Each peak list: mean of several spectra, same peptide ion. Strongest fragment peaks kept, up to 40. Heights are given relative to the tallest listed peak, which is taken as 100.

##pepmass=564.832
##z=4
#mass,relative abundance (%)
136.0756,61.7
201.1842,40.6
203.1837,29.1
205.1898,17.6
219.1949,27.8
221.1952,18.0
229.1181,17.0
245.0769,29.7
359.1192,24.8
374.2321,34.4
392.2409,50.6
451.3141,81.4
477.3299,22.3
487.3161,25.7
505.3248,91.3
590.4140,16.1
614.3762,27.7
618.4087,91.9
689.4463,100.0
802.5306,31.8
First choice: [iTRAQ8plex]-SLLALLDENIANAYK[iTRAQ8plex]
Confidence: high, 99%
Modified residues: an iTRAQ 8-plex tag on the N-terminus and an iTRAQ 8-plex tag on K15
Elemental formula: C88[13C]14H170N24[15N]2O30
Calculated mass: 2255.2987 Da
Bond coverage: 7 of 14
Interpreted peaks: 136.08 = Imm-Y, 229.12 = internal-LD, 245.08 = internal-DE, 359.12 = internal-DEN, 392.24 = b1, 451.31 = y1, 477.33 = a2, 487.32 = b2-H2O, 505.32 = b2, 590.41 = a3, 614.38 = y2, 618.41 = b3, 689.45 = b4, 802.53 = b5

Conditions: This one is from Arabidopsis thaliana. Fragmented using HCD.